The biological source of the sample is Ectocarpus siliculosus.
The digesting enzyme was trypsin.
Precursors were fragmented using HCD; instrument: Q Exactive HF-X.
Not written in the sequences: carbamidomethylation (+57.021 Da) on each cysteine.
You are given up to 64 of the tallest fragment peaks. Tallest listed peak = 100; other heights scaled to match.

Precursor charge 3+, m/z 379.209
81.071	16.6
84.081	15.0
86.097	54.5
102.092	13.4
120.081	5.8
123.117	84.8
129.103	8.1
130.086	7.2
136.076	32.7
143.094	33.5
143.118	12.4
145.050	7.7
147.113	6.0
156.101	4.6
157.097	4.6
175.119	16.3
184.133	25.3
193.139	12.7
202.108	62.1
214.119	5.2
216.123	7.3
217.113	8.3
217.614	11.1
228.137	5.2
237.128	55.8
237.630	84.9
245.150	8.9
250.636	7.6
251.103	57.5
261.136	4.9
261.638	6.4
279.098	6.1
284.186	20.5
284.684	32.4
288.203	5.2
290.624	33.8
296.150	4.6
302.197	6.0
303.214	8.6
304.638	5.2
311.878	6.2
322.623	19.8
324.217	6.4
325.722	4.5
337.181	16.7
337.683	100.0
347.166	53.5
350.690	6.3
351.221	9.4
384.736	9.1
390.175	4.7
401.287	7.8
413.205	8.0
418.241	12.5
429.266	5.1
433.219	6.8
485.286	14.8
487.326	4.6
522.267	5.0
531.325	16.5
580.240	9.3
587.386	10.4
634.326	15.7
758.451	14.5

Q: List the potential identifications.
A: DYVGGLIDRK [99%]

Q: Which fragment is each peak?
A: y1 = 147.113; y2 = 303.214; y3 = 418.241; y4 = 531.325; y6(2+) = 351.221; y7 = 758.451; y8(2+) = 429.266; b2 = 279.098; y1-H2O = 129.103; y1-NH3 = 130.086; a2 = 251.103; Imm-K-NH3 = 84.081; Imm-L/I = 86.097; Imm-Y = 136.076

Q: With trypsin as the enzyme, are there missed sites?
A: Number missed: 1, directly after R9.

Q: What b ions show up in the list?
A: b2.

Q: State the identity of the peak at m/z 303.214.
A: m/z 303.214 is due to y2, that is, the last 2 residues (RK), charge 1+.

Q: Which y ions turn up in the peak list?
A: y1, y2, y3, y4, y6, y7 and y8.